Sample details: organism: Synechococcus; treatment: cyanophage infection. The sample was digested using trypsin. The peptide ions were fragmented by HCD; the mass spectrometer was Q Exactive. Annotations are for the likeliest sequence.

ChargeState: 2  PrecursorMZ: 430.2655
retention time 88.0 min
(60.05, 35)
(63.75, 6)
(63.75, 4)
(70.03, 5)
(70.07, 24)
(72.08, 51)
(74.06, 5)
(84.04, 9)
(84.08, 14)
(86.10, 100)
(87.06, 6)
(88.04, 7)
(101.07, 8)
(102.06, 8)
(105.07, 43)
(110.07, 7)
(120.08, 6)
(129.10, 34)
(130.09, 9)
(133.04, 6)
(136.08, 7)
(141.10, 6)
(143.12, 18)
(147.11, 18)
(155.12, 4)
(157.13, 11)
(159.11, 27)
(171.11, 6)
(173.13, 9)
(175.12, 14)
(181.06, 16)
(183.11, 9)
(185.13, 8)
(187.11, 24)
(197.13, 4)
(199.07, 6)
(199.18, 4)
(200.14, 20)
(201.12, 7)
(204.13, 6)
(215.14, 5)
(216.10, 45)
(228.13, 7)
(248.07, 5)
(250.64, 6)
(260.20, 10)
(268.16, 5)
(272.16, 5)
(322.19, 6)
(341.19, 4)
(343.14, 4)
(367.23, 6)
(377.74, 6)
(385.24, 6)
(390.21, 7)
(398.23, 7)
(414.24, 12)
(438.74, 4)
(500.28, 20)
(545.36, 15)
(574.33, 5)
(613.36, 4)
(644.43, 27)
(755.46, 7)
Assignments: 147.11 (y1 +K), 260.20 (y2 +I), 545.36 (y5 +ATL), 644.43 (y6 +V), 216.10 (b2 +SQ), 129.10 (y1-H2O), 130.09 (y1-NH3), 755.46 (y7-NH3), 377.74 (y7-H2O^2), 199.07 (b2-NH3), 60.05 (a1), 272.16 (internal-VAT), 385.24 (internal-VATL), 72.08 (imm. V), 74.06 (imm. T), 84.04 (imm. Q-NH3), 84.08 (imm. K-NH3), 86.10 (imm. L/I), 101.07 (imm. Q)
Likeliest peptide: SQVATLIK (98%)
PTMs: none | Theoretical neutral mass: 858.5175 Da | Error: -1.2 ppm | Matched intensity: 49% | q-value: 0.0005 | Order taken from the database: S1-Q2, A4-L6